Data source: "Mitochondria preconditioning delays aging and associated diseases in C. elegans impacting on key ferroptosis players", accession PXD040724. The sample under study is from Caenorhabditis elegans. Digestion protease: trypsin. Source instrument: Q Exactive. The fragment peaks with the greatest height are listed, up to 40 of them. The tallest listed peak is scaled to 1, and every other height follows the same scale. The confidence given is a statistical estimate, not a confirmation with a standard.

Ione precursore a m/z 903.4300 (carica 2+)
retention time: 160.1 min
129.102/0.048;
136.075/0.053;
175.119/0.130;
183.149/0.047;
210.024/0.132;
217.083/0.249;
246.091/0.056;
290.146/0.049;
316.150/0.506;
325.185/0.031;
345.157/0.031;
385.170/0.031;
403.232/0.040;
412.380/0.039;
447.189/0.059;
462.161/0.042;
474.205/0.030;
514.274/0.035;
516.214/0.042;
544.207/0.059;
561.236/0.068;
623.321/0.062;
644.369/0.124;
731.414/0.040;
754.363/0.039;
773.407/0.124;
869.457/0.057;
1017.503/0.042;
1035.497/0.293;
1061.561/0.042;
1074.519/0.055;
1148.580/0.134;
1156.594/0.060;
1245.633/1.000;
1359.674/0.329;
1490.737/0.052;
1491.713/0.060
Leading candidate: TDVMNPLMMEQLLDR
Confidence: confident
Chemical formula: C75H128N20O25S3; Monoisotopic mass: 1804.8522 Da; Mass error: -3.7 ppm; Intensity explained: 79%; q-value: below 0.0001; Source protein: ABC transporter, class E (abce-1, Q9U2K8); Organism: Caenorhabditis elegans; Measured neutral mass: 1804.845 Da; Order taken from the database: T1-D2, Q11-L12
Peak assignments: {"y(1)": 175.119, "b(2)": 217.083, "MN internal": 246.091, "y(2)": 290.146, "b(3)": 316.150, "NPL internal": 325.185, "VMN internal": 345.157, "y(3)": 403.232, "b(4)": 447.189, "b(5)-NH3": 544.207, "b(5)": 561.236, "y(10)++": 623.321, "y(5)": 644.369, "y(6)": 773.407, "y(8)": 1035.497, "y(9)": 1148.580, "y(10)": 1245.633, "y(11)": 1359.674, "y(12)": 1490.737}